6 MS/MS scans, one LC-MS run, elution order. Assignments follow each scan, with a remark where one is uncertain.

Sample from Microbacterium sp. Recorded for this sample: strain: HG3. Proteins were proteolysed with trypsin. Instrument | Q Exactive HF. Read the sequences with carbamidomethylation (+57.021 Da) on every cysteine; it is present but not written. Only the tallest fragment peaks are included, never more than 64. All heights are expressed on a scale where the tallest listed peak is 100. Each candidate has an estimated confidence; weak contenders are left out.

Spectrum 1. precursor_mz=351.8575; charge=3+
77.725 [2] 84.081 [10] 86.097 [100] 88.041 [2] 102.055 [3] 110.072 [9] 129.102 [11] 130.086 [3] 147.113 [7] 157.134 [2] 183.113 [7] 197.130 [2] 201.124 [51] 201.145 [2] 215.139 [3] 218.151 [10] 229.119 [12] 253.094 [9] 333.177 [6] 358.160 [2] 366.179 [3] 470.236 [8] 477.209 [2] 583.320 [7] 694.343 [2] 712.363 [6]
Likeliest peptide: LDLELHDAK, almost certain
Fragment assignments:
* 84.081 = imm(K-NH3)
* 86.097 = imm(L/I)
* 88.041 = imm(D)
* 102.055 = imm(E)
* 110.072 = imm(H)
* 129.102 = y1-H2O
* 130.086 = y1-NH3
* 147.113 = y1
* 201.124 = a2
* 218.151 = y2
* 229.119 = b2
* 253.094 = internal HD
* 333.177 = y3
* 358.160 = internal DLE
* 366.179 = internal LHD
* 470.236 = y4
* 583.320 = y5
* 712.363 = y6

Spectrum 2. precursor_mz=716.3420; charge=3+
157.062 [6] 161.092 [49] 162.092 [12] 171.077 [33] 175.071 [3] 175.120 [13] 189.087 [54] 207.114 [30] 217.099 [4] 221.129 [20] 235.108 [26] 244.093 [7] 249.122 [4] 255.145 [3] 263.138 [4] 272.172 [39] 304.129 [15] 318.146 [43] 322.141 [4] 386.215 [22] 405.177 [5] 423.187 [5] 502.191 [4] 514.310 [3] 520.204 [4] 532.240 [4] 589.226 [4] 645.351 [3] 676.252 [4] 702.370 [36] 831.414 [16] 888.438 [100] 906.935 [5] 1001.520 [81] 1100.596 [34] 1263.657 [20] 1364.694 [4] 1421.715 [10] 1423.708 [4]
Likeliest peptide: STFSSSEGTYVLGEGMKNPR, almost certain
Fragment assignments:
* 157.062 = internal SS-H2O
* 161.092 = a2
* 171.077 = b2-H2O
* 175.071 = internal SS
* 175.120 = y1
* 189.087 = b2
* 207.114 = internal FS-CO
* 217.099 = internal FS-H2O
* 221.129 = internal TF-CO
* 235.108 = internal FS
* 244.093 = internal GEG
* 249.122 = internal TF
* 255.145 = y2-NH3
* 263.138 = internal YV
* 272.172 = y2
* 304.129 = internal FSS-H2O
* 318.146 = b3-H2O
* 322.141 = internal FSS
* 386.215 = y3
* 405.177 = b4-H2O
* 423.187 = b4
* 514.310 = y4
* 645.351 = y5
* 702.370 = y6
* 831.414 = y7
* 888.438 = y8
* 1001.520 = y9
* 1100.596 = y10
* 1263.657 = y11
* 1364.694 = y12
* 1421.715 = y13

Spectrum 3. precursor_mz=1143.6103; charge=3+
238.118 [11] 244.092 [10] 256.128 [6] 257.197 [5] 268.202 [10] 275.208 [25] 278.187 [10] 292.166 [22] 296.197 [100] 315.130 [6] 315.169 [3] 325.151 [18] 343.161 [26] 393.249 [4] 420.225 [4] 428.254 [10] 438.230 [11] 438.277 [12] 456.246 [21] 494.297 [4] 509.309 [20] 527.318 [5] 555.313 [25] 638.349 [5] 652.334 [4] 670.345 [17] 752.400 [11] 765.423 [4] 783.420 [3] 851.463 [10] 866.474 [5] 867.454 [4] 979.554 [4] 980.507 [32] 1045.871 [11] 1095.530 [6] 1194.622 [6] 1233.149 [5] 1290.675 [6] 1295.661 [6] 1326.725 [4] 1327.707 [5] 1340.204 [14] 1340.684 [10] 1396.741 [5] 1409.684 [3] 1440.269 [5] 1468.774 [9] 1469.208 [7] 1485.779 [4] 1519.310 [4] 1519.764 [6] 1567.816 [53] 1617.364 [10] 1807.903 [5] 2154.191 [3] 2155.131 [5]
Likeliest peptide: VPVPTGSIVDLTLITDRENLTVDEVNEAYKK, highly likely
Fragment assignments:
* 238.118 = internal PTG-H2O
* 244.092 = internal EN
* 256.128 = internal PTG
* 257.197 = y2-H2O
* 268.202 = a3
* 275.208 = y2
* 278.187 = b3-H2O
* 292.166 = internal YK
* 296.197 = b3
* 315.130 = internal NEA
* 325.151 = internal EVN-H2O
* 343.161 = internal EVN
* 393.249 = b4
* 438.277 = y3
* 456.246 = internal PTGSI
* 494.297 = b5
* 509.309 = y4
* 555.313 = internal PTGSIV
* 638.349 = b7
* 752.400 = y6
* 851.463 = y7
* 980.507 = y8
* 1095.530 = y9
* 1295.661 = y11
* 1807.903 = y15

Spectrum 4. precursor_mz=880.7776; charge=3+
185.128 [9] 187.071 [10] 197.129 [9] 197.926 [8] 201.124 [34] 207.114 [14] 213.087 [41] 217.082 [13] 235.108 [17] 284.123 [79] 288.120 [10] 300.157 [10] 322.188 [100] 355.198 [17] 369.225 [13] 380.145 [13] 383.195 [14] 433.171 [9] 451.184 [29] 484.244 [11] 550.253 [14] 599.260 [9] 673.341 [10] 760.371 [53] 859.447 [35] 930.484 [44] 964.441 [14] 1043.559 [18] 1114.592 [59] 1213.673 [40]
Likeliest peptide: VTPDAVTDALDDDVVALAVSHVDFR, highly likely
Fragment assignments:
* 185.128 = internal AL
* 187.071 = internal DA
* 201.124 = b2
* 213.087 = internal PD
* 217.082 = internal TD
* 284.123 = internal PDA
* 288.120 = internal TDA
* 300.157 = internal DAL
* 322.188 = y2
* 383.195 = internal PDAV
* 484.244 = b5
* 673.341 = y5
* 760.371 = y6
* 859.447 = y7
* 930.484 = y8
* 1043.559 = y9
* 1114.592 = y10
* 1213.673 = y11

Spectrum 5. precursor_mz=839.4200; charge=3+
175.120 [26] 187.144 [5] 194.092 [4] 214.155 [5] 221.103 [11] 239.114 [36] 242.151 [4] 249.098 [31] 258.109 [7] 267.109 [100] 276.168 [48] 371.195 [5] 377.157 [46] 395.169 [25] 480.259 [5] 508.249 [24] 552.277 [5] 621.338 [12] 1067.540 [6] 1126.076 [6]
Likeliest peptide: HEQIITLEAEVADMVERFETR, highly likely
Fragment assignments:
* 175.120 = y1
* 214.155 = internal QI-CO
* 239.114 = a2
* 242.151 = internal QI
* 249.098 = b2-H2O
* 258.109 = internal EQ
* 267.109 = b2
* 276.168 = y2
* 371.195 = internal EQI
* 377.157 = b3-H2O
* 395.169 = b3
* 480.259 = a4
* 508.249 = b4
* 552.277 = y4
* 621.338 = b5
* 1067.540 = y8

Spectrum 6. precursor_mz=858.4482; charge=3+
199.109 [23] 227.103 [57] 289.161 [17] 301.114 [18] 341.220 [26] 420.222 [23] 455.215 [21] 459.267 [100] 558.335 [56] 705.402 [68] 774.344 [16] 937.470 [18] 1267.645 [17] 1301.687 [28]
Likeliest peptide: IQDGQVVIPELDGFDELFVGINR, about even
Fragment assignments:
* 199.109 = internal PE-CO
* 227.103 = internal PE
* 289.161 = y2
* 301.114 = internal QDG
* 455.215 = internal PELD
* 459.267 = y4
* 558.335 = y5
* 705.402 = y6